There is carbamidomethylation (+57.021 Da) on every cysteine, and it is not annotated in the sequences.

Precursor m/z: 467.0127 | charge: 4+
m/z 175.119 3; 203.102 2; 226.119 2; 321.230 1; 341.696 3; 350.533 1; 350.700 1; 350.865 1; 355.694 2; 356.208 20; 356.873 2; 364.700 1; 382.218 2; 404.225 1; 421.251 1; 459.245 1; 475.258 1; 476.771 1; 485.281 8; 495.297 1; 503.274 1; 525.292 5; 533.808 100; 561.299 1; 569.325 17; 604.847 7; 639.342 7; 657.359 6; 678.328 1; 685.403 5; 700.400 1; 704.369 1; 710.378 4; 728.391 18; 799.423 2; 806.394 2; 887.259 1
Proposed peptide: KPLSSGSAAPQRPIATQR (prob. 99%)
Theoretical neutral mass: 1864.0279 Da | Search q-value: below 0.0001 | Order not shown by the fragments: K1-S7, T16-Q17
Explained peaks:
  175.12 y(1)
  404.23 y(3)
  475.26 y(4)
  685.40 y(6)
  421.25 y(7)++
  485.28 y(8)++
  533.81 y(9)++
  356.21 y(9)+++
  569.33 y(10)++
  604.85 y(11)++
  657.36 b(7)
  728.39 b(8)
  364.70 b(8)++
  799.42 b(9)
  639.34 b(13)++
  476.77 y(8)-NH3++
  525.29 y(9)-NH3++
  321.23 b(3)-H2O
  495.30 b(5)-H2O
  710.38 b(8)-H2O
  355.69 b(8)-H2O++
  700.40 a(8)
  226.12 internal PQ
  382.22 internal PQR

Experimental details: Sampled organism(s): Cricetulus griseus. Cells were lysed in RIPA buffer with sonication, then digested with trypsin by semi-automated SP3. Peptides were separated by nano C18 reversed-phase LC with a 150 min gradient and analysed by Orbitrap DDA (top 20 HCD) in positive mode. Experimental condition: strain: CHO-K1 (monoclonal antibody producing); material: cells; medium: SFM-II; treatment: temperature shift to 31 °C. The peptides result from digestion with trypsin. Setup: Orbitrap Eclipse, HCD.